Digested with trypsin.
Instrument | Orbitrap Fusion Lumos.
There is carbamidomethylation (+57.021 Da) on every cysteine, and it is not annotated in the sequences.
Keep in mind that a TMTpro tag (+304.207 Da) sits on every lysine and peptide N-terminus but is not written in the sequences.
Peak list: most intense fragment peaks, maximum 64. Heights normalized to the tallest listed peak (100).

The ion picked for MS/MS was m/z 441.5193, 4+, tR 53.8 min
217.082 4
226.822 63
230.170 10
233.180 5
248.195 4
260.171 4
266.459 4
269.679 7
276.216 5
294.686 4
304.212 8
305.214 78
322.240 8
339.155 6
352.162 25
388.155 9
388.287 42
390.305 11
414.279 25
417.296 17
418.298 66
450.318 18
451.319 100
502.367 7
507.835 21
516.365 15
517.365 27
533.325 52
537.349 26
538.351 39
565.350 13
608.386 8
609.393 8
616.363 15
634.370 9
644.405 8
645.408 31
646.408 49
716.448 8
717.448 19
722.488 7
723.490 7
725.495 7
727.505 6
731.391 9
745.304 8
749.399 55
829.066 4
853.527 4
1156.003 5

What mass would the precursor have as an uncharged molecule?
Evaluating 4 × (m/z − 1.00728) gives 1762.048 Da.

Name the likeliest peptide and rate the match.
LDTDMKK
Confidence in the match: 0.99
Lower-ranked matches: nothing close

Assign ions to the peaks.
whole tag (305.214), a1 (390.305), b1 (418.298), y1 (451.319), y3^2 (507.835), b2 (533.325), y4^2 (565.350), b3-H2O (616.363), b3 (634.370), b4-H2O (731.391), b4 (749.399)

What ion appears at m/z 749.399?
m/z 749.399 corresponds to b4, i.e. the first 4 residues (LDTD), charge 1+.

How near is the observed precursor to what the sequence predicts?
Calculation gives m/z 441.5193, hence an error of 0.0 ppm.